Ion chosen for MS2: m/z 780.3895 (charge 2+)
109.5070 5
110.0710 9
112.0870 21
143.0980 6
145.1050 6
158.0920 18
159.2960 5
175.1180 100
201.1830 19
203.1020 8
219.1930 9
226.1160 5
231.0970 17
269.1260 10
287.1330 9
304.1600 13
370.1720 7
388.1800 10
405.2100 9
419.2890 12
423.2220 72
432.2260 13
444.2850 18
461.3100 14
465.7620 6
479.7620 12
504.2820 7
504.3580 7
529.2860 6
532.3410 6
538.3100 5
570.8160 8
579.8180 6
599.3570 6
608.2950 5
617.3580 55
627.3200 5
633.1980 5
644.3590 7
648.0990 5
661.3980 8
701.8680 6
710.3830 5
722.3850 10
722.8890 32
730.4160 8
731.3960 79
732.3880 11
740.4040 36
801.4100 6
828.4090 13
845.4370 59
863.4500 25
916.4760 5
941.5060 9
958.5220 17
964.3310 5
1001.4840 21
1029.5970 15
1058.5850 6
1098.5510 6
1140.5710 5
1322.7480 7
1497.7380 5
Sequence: (itraq8)-RAES(ph)DLVTER
Estimated probability: 99%
PTMs: an iTRAQ 8-plex tag on the N-terminus and phosphorylation on S4 | Chemical formula: C54[13C]7H107N19[15N]O25P | Monoisotopic mass: 1558.7659 Da | Error: -0.9 ppm | Share of listed intensity explained: 63% | Bond coverage: 9 of 9 | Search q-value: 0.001 | Taxon: Phaeodactylum tricornutum | Precursor neutral mass: 1558.764 Da | Order taken from the database: none
Peaks accounted for:
immonium R-17 112.0870
y1-17 158.0920
y1 175.1180
internal TE-28 203.1020
internal TE 231.0970
y2-17 287.1330
y2 304.1600
y3-17 388.1800
y3 405.2100
b5-98^2 423.2220
b1 461.3100
b6-98^2 479.7620
y4 504.2820
a2 504.3580
b2 532.3410
b8-98^2 579.8180
y5-18 599.3570
y5 617.3580
b3-17 644.3590
b3 661.3980
b4-98 730.4160
prec-98^2 731.3960
y6 732.3880
y7-98 801.4100
b5-98 845.4370
b6-98 958.5220
y9-98 1001.4840

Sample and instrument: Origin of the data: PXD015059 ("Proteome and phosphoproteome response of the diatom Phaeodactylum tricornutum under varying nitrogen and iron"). Species: Phaeodactylum tricornutum. Experimental condition: material: cells. Peptides were produced with trypsin as the protease. The instrument in this experiment was LTQ Orbitrap Velos.